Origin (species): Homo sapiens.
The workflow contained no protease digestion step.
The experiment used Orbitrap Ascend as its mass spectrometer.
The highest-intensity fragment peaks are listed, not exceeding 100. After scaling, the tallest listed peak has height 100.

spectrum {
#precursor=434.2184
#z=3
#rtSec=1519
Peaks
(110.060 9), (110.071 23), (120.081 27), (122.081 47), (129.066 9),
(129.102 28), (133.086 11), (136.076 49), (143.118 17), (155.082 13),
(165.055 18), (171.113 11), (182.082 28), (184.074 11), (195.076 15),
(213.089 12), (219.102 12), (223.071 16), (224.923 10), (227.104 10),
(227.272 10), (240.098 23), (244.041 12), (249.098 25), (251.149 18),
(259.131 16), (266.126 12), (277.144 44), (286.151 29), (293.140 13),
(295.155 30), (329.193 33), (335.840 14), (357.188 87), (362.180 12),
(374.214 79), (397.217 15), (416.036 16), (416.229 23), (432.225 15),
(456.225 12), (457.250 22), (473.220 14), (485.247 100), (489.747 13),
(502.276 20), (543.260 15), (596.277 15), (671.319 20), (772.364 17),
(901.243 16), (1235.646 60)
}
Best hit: REAQQQQHLY (confident)
Modifications: none | Monoisotopic mass: 1299.6320 Da | Intensity explained: 37% | Cleavages seen: 5 of 9 | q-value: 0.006 | Organism: Homo sapiens | Measured neutral mass: 1299.633 Da | Residues whose order the peaks leave open: R1-E2, H8-L9
Interpreted peaks:
485.247 → b4
357.188 → b3
136.076 → immonium Y
329.193 → a3
286.151 → b2
182.082 → y1
110.071 → immonium H
457.250 → a4
671.319 → y5-NH3
432.225 → y3
543.260 → y4-NH3
596.277 → b5-NH3
362.180 → b6-H2O++